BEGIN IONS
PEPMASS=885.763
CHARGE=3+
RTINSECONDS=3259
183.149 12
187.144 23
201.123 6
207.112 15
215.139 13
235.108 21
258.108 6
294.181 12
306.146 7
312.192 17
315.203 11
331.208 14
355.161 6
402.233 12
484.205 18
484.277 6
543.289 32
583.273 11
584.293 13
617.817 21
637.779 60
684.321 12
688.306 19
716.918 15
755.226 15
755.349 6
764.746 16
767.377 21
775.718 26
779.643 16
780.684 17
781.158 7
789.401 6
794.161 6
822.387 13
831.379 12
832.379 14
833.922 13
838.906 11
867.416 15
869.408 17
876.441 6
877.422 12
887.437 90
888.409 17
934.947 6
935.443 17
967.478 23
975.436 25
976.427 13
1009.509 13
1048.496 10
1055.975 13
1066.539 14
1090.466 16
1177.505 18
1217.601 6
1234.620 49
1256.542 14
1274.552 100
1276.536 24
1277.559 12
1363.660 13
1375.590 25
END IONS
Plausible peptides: {"TLPLTTAPEAGEVTPSDSGGQEDSPAK": 0.90}
Modifications: none; Chemical formula: C111H179N29O46; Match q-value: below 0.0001; Protein match: Transforming acidic coiled-coil-containing protein 2 (TACC2, O95359); Precursor neutral mass: 2654.267 Da; Stretches of unproven order: T1-L2, L4-V13, G20-D23, P25-K27
Fragment assignments: 187.144 (a2) | 201.123 (y2-NH3) | 215.139 (b2) | 258.108 (internal EAG) | 294.181 (b3-H2O) | 312.192 (b3) | 315.203 (y3) | 355.161 (internal PEAG) | 402.233 (y4) | 484.205 (internal PEAGE) | 484.277 (internal PLTTA) | 583.273 (internal PEAGEV) | 637.779 (y13 2+) | 688.306 (y14 2+) | 831.379 (y8) | 888.409 (y9) | 975.436 (y10) | 1090.466 (y11) | 1177.505 (y12) | 1256.542 (y13-H2O) | 1274.552 (y13) | 1375.590 (y14)

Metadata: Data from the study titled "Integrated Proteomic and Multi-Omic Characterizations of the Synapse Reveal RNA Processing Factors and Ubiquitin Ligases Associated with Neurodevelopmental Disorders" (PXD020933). Organisms in this study: Homo sapiens and Mus musculus. PSD fractionation (sucrose/Triton/deoxycholate) or antibody immunoprecipitation from cortex lysate; SDS-PAGE, gel slices trypsin-digested, peptides extracted, stage-tip desalting; nanoLC (EASY-nLC1200) on Q Exactive Plus Orbitrap. Experimental condition: strain: hiPSC-derived induced neurons; material: induced neurons; time: 3 weeks; extract: postsynaptic density fraction. Enzyme used for proteolysis: trypsin. The technique used to fragment the peptides was HCD.